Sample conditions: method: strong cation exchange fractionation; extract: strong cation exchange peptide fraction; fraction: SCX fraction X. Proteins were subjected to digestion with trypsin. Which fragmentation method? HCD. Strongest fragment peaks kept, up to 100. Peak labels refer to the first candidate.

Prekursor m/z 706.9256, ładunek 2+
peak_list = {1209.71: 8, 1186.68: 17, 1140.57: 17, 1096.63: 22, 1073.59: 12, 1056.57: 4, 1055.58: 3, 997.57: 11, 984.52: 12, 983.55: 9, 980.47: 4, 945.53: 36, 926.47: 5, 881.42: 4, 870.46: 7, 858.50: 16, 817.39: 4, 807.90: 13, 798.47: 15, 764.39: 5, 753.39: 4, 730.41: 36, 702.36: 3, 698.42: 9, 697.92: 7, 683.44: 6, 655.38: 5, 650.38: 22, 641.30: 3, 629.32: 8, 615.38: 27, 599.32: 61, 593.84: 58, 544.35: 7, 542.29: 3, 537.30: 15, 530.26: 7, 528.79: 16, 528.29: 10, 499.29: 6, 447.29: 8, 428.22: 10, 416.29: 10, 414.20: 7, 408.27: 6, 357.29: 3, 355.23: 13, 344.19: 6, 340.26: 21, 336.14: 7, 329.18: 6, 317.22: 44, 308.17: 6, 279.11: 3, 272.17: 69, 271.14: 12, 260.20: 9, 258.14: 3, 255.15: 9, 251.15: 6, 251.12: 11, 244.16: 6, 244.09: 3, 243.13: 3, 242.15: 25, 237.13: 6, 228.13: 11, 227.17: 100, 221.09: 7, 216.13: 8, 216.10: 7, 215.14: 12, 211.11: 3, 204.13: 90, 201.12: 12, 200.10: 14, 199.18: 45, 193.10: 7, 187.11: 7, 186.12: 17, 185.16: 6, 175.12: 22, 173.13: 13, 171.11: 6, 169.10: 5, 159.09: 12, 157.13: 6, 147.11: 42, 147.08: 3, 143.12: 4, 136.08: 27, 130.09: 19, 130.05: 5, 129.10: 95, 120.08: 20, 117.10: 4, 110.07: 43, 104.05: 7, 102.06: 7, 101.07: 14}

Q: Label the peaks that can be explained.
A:
mz,ion
147.11,y1
204.13,y2
317.22,y3
416.29,y4
544.35,y6
615.38,y7
730.41,y8
858.50,y9
945.53,y10
1073.59,y11
537.30,y11^2
1186.68,y12
593.84,y12^2
650.38,y13^2
227.17,b2
340.26,b3
683.44,b6
798.47,b7
997.57,b10
499.29,b10^2
1096.63,b11
1209.71,b12
129.10,y1-H2O
130.09,y1-NH3
186.12,y2-H2O
187.11,y2-NH3
1055.58,y11-H2O
1056.57,y11-NH3
528.29,y11-H2O^2
528.79,y11-NH3^2
199.18,a2
697.92,p-H2O^2
143.12,internal AV-CO
171.11,internal AV
200.10,internal AGA
216.10,internal QS
216.13,internal SK
228.13,internal GAV
242.15,internal LQ
244.09,internal N[Deamidated]AG
329.18,internal LQS
344.19,internal QSK
355.23,internal LLQ
101.07,immonium Q
698.42,p-H2O^2 isotope

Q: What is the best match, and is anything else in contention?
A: ILLQSKN[Deamidated]AGAVIGK - almost certain

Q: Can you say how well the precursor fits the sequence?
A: The deviation from the calculated m/z of 706.9272 is -2.3 ppm.

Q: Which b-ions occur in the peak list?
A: b2, b3, b6, b7, b10, b11 and b12.

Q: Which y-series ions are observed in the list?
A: y1, y2, y3, y4, y6, y7, y8, y9, y10, y11, y12 and y13.

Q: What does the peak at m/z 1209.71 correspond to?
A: The ion b12 gives the peak at m/z 1209.71; it corresponds to the first 12 residues (ILLQSKNAGAVI), charge 1+.